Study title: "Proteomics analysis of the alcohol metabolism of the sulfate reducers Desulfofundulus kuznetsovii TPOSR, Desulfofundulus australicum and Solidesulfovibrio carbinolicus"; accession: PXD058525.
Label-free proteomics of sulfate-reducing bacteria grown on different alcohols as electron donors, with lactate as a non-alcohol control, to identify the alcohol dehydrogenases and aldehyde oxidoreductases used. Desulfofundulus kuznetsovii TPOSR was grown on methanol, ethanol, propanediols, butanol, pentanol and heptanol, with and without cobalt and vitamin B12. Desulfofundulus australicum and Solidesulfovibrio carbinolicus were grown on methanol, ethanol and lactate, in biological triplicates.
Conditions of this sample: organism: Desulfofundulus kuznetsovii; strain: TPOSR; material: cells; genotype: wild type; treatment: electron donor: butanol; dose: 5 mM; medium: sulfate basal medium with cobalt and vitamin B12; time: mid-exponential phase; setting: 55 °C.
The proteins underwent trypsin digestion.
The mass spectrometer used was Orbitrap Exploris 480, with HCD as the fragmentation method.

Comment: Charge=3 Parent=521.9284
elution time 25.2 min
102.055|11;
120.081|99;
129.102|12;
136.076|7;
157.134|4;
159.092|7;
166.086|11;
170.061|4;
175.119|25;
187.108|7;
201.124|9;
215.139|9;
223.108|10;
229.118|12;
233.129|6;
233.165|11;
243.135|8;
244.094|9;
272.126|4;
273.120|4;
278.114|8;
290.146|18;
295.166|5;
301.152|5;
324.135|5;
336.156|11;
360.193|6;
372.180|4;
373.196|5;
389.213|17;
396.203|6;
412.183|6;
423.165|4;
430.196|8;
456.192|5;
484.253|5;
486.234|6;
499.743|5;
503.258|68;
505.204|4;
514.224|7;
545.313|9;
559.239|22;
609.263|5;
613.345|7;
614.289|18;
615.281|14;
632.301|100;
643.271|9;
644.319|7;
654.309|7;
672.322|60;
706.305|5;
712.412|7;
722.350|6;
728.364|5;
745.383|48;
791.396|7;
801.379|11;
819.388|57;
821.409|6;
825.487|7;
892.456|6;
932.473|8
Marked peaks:
102.055  Imm-E
120.081  Imm-F
175.119  y1
215.139  int EL-CO
243.135  int EL
244.094  int EN
273.120  y2-NH3
290.146  y2
301.152  b3
372.180  int EEL
373.196  y6^2
389.213  y3
412.183  b4-H2O
430.196  b4
486.234  y4-NH3
503.258  y4
559.239  b5
614.289  y5-H2O
632.301  y5
654.309  b6-H2O
672.322  b6
728.364  y6-NH3
745.383  y6
791.396  a7
801.379  b7-H2O
819.388  b7
892.456  y7
932.473  b8
Putative peptide: DGKEELFLENVDR
Estimated probability: 0.99
PTMs: none | Calculated mass: 1562.7577 Da | Intensity explained: 71% | Bonds covered: 10 of 12 | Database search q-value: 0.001 | Protein: Predicted RNA-binding protein (SAMN02745219_00572, A0A1M6C2Q7) | Residues the ladder does not order: D1-K3